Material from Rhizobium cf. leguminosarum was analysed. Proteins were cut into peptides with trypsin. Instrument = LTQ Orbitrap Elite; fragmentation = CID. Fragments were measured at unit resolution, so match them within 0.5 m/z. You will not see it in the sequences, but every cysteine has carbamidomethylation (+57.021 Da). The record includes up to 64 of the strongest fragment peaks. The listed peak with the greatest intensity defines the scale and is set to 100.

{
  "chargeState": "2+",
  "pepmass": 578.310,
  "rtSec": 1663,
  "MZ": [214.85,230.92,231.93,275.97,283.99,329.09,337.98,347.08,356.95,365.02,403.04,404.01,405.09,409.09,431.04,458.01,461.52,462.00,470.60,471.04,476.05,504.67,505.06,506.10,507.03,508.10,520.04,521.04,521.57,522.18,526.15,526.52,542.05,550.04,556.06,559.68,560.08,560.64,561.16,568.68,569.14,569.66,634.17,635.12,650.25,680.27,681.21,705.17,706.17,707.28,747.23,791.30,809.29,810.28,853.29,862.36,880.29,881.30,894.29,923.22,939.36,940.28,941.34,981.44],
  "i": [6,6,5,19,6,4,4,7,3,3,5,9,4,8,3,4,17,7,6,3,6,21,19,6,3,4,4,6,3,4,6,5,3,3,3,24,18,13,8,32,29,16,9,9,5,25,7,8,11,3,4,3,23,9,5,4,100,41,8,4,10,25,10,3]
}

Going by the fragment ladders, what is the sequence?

For precursor m/z 578.310 and charge 2+: neutral mass 1154.605 Da.

Series: y; read from: C-terminus; start: water plus a proton (19.018):
y2 337.98: +318.96 = a gap (could be R + Y, in either order)
y3 409.09: +71.11 = A
y4 522.18: +113.09 = L/I
y6 680.27: +158.09 = a gap (could be A + S, or G + T, in either order)
y7 809.29: +129.02 = E
y8 880.29: +71.00 = A
MH+ minus the last y ion: 275.32 = a gap (could be C(+57.02) + D, or F + K/Q, or K/Q + M(+15.99), in either order)

b ions, from the N-terminus, starting at a proton (1.007):
b2 275.97: +274.96 = a gap (could be C(+57.02) + D, or F + K/Q, or K/Q + M(+15.99), in either order)
b3 347.08: +71.11 = A
b4 476.05: +128.97 = E
b6 634.17: +158.12 = a gap (could be A + S, or G + T, in either order)
b7 747.23: +113.06 = L/I
b9 981.44: +234.21 = a gap (could be A + Y, or F + S, or H + P, or M(+15.99) + S, in either order)
From the end of the b ladder to the whole peptide (MH+, less water): 156.16 = R

The complement of y 337.98 lies 162.80 from b 981.44: Y

Sequence with mass gaps: (274.96 Da)AE(158.12 Da)LAYR. L is written for L/I.

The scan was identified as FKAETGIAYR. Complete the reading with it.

274.96 Da is FK, whose residues add up to 275.163.
158.12 Da is TG, whose residues add up to 158.069.
Peptide mass: 1154.608 Da (calculated).

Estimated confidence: very high
Marked peaks: 880.29 y8; 881.30 y8 13C; 569.14 prec-18(2+); 680.27 y6; 809.29 y7; 504.67 y9(2+); 275.97 b2; 560.08 b5-17; 810.28 y7 13C; 634.17 b6; 409.09 y3; 681.21 y6 13C; 347.08 b3; 476.05 b4; 522.18 y4; 862.36 y8-18; 337.98 y2; 329.09 b3-18; 747.23 b7; 981.44 b9; 791.30 y7-18